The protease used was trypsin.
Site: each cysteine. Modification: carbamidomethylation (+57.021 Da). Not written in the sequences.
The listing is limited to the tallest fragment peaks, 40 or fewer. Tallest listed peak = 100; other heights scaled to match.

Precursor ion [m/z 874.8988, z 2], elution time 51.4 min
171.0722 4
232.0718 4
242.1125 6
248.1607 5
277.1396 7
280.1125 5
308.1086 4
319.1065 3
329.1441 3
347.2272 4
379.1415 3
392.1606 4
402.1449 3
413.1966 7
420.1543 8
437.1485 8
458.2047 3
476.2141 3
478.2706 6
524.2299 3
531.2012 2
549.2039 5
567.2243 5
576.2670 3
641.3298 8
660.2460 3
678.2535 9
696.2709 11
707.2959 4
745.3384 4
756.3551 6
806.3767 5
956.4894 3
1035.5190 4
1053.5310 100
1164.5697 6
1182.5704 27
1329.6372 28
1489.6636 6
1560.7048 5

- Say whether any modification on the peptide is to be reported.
  None to report.

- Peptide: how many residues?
  15 residues long.

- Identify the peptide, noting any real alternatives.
  TSACFEPSLDYMVTK, 99%

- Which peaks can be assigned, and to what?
  1053.5310 y9, 1329.6372 y11, 1182.5704 y10, 696.2709 b6, 678.2535 b6-18, 641.3298 y5, 437.1485 internal-CFE, 420.1543 b4, 413.1966 internal-PSLD, 1489.6636 y12, 242.1125 b3-18, 756.3551 y6, 478.2706 y4, 1164.5697 y10-18, 567.2243 b5, 280.1125 internal-CF-28, 248.1607 y2, 1560.7048 y13, 549.2039 b5-18, 745.3384 y12^2, 392.1606 a4, 308.1086 internal-CF, 232.0718 internal-AC, 171.0722 b2-18, 347.2272 y3, 1035.5190 y9-18, 956.4894 y8, 319.1065 internal-SAC, 379.1415 internal-ACF, 402.1449 b4-18, 576.2670 internal-PSLDY

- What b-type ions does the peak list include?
  b4, b5 and b6.

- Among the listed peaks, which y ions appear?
  y2, y3, y4, y5, y6, y8, y9, y10, y11, y12 and y13.